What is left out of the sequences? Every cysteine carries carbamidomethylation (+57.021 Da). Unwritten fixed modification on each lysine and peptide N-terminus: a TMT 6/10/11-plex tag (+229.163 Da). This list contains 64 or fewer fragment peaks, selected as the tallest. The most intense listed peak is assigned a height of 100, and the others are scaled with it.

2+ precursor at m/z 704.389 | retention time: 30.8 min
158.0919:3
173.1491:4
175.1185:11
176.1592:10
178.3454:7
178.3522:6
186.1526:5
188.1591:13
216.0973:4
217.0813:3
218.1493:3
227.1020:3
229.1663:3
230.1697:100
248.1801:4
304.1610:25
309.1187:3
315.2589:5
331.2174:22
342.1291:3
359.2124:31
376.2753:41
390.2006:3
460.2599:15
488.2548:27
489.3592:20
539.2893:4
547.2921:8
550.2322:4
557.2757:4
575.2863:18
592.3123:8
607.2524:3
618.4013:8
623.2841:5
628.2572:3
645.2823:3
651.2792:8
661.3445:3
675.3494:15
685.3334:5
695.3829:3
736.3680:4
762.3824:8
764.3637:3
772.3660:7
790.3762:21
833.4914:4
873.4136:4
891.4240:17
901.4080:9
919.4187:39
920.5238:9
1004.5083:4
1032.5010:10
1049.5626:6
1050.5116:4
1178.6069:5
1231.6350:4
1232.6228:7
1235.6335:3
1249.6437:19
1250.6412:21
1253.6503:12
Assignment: EESQSEIK
Confidence in the match: very high
Modifications: only the fixed ones | Protein: Liprin-alpha-1 (PPFIA1, Q13136) | Position in protein: 1039-1046 | Precursor neutral mass: 1406.763 Da | Order taken from the database: Q4-S5
Fragment annotation: 216.0973 int(SQ) | 217.0813 int(ES) | 230.1697 intact tag | 331.2174 a1 | 359.2124 b1 | 376.2753 y1 | 460.2599 a2 | 488.2548 b2 | 489.3592 y2 | 547.2921 a3 | 557.2757 b3-H2O | 575.2863 b3 | 618.4013 y3 | 685.3334 b4-H2O | 695.3829 precursor-H2O++ | 762.3824 a5 | 772.3660 b5-H2O | 790.3762 b5 | 833.4914 y5 | 891.4240 a6 | 901.4080 b6-H2O | 919.4187 b6 | 920.5238 y6 | 1004.5083 a7 | 1032.5010 b7 | 1049.5626 y7

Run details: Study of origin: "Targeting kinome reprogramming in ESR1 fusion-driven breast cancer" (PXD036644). The study's record names Homo sapiens and Mus musculus. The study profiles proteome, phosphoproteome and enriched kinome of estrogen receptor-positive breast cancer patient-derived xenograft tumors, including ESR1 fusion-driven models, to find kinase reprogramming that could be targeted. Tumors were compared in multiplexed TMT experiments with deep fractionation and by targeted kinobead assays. The digestion used trypsin. These are HCD spectra acquired on LTQ Orbitrap.